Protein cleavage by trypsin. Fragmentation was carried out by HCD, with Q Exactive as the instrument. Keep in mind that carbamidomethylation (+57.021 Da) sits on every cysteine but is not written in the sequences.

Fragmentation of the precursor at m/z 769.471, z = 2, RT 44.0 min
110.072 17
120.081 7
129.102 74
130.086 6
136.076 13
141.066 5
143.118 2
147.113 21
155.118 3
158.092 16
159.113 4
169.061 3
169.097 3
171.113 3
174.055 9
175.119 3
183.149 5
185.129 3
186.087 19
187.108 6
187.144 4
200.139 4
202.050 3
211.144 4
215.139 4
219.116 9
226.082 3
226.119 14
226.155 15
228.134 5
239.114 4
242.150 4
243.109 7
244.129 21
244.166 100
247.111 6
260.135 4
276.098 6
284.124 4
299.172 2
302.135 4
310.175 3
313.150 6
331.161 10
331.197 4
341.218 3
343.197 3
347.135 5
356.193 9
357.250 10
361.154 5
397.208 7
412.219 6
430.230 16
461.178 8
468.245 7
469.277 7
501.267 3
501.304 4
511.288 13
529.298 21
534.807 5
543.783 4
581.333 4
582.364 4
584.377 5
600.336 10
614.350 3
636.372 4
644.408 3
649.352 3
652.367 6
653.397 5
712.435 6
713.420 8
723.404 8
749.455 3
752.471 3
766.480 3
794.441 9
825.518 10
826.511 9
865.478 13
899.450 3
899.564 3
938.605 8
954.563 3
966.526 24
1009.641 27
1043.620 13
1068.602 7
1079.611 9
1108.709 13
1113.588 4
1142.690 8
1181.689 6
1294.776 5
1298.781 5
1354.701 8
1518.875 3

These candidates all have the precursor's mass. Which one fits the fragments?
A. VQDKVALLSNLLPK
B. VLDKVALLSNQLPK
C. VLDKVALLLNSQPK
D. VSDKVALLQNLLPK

VSDKVALLQNLLPK, labeled D. Per candidate, the matched b and y ions number 10 for A, 5 for B, 3 for C and 21 for D.

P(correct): 0.99
Peak assignments:
mz,ion
147.113,y1 +K
244.166,y2 +P
357.250,y3 +L
584.377,y5 +NL
712.435,y6 +Q
825.518,y7 +L
938.605,y8 +L
1009.641,y9 +A
1108.709,y10 +V
187.108,b2 +VS
302.135,b3 +D
430.230,b4 +K
529.298,b5 +V
600.336,b6 +A
713.420,b7 +L
826.511,b8 +L
954.563,b9 +Q
1068.602,b10 +N
534.807,b10 2+
1181.689,b11 +L
1294.776,b12 +L
129.102,y1-H2O
130.086,y1-NH3
226.155,y2-H2O
169.097,b2-H2O
284.124,b3-H2O
412.219,b4-H2O
511.288,b5-H2O
159.113,a2
501.304,a5
313.150,internal-SDK-H2O
331.161,internal-SDK
341.218,internal-NLL
343.197,internal-DKV
356.193,internal-LQN
469.277,internal-LLQN
Probably mixed in: M[+15.9949]VNIAVM[+15.9949]GYGVVGSGVVEVIRK, charge 3, m/z 770.42; its peaks: b2 247.111, b3 361.154, y5 644.408, y8 899.564, y10 1043.620, y11 1142.690, y13 1298.781